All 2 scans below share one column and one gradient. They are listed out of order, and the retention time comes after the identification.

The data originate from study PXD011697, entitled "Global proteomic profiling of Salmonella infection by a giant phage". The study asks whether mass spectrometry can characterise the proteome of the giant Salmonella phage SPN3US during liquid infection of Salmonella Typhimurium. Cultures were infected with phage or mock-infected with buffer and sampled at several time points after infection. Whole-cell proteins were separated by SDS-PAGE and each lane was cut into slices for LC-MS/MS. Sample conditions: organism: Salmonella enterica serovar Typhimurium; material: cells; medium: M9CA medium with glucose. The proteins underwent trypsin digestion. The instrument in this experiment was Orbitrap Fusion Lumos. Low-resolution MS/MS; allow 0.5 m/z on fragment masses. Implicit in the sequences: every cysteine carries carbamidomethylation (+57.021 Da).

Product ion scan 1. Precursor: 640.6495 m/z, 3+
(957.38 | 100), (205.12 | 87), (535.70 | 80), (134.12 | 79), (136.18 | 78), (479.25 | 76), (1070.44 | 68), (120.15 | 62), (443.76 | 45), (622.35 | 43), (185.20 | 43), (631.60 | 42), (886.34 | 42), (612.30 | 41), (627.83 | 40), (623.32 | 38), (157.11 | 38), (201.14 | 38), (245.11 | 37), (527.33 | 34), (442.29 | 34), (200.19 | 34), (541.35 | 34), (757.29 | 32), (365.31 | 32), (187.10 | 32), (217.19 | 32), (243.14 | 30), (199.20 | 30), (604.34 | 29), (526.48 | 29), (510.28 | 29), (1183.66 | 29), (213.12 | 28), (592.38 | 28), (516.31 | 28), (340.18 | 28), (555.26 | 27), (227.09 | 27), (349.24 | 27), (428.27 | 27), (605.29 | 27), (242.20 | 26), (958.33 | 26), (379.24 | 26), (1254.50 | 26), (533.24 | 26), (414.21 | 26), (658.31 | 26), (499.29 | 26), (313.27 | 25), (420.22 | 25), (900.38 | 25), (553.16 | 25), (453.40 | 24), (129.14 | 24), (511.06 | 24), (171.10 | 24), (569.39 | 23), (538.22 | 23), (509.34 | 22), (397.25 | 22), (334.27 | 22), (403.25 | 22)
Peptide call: AEDRDAVEALLAQYGLAD (very high)
Peak annotations: 134.12 is y_1; 136.18 is imm. Y; 201.14 is b_2; 205.12 is y_2; 379.24 is b_7^2; 443.76 is b_8^2; 479.25 is b_9^2; 535.70 is b_10^2; 538.22 is y_5; 592.38 is b_11^2; 627.83 is b_12^2; 658.31 is b_6; 757.29 is b_7; 886.34 is b_8; 957.38 is b_9; 958.33 is b_9 13C; 1070.44 is b_10; 1183.66 is b_11; 1254.50 is b_12
Eluted at 103.7 min

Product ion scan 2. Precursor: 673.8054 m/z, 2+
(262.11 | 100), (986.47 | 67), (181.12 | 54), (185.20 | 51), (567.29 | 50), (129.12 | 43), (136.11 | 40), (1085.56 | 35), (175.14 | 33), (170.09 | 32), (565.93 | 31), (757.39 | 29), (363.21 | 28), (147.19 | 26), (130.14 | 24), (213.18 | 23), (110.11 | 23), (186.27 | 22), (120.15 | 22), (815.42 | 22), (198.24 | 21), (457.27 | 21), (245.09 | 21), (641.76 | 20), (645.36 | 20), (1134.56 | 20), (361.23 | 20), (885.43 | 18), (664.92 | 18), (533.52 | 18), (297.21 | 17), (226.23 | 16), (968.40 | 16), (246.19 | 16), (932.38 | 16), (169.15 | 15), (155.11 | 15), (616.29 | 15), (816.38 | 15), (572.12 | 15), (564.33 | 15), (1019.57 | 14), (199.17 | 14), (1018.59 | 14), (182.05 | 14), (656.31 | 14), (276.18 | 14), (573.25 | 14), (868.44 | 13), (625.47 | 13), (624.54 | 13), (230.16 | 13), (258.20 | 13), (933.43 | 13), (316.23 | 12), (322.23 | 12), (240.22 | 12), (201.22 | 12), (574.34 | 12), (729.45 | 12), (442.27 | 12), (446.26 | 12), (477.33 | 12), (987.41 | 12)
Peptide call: NM[Oxidation]VTQW[Trp->Kynurenin]GFSEK (high)
Peak annotations: 120.15 is imm. F; 129.12 is y_1-H2O; 147.19 is y_1; 245.09 is b_2-NH3; 258.20 is y_2-H2O; 262.11 is b_2; 276.18 is y_2; 361.23 is b_3; 363.21 is y_3; 567.29 is y_5; 664.92 is precursor-H2O^2; 757.39 is y_6; 868.44 is y_7-NH3; 885.43 is y_7; 986.47 is y_8; 987.41 is y_8 13C; 1085.56 is y_9
Eluted at 54.8 min